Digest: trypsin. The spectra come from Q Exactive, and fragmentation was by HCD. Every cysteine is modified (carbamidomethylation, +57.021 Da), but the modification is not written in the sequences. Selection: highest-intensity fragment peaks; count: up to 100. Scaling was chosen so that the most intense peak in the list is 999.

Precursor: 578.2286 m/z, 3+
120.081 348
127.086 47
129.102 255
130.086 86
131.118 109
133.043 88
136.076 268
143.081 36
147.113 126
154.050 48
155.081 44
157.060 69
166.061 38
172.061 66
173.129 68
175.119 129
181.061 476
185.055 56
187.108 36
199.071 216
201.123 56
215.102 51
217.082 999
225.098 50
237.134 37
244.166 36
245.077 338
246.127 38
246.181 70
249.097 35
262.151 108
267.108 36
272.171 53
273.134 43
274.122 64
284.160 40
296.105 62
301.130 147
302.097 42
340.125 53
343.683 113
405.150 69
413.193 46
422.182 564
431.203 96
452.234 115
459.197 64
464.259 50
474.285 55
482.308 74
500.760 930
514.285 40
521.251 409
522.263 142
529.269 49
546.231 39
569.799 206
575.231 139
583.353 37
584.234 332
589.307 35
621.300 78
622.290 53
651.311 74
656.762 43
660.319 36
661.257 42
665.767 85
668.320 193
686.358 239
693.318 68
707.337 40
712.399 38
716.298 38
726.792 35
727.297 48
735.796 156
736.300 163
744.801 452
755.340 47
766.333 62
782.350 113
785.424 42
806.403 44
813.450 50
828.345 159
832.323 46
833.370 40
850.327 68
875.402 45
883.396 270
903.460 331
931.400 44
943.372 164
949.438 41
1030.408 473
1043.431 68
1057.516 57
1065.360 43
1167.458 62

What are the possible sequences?
DEGTYHSDCFVCSR
Assignment confidence: 0.99

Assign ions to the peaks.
{"120.081": "imm F", "133.043": "imm C(cam)", "136.076": "imm Y", "175.119": "y1", "217.082": "a2", "225.098": "int(HS)", "245.077": "b2", "262.151": "y2", "273.134": "int(YH-CO)", "301.130": "int(YH)", "302.097": "b3", "340.125": "int(HSD)", "405.150": "y3-NH3", "422.182": "y3", "459.197": "int(GTYH)", "521.251": "y4", "575.231": "y9-H2O++", "584.234": "y9++", "656.762": "y10-H2O++", "665.767": "y10++", "668.320": "y5", "716.298": "y11++", "735.796": "y12-H2O++", "736.300": "y12-NH3++", "744.801": "y12++", "828.345": "y6", "943.372": "y7", "1030.408": "y8", "1065.360": "b9", "1167.458": "y9"}

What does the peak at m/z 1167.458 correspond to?
The ion y9 accounts for m/z 1167.458: the last 9 residues (HSDCFVCSR), charge 1+.

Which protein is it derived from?
LIM zinc-binding domain-containing protein (NEMVEDRAFT_v1g127058, A7SQ31), residues 65 to 78.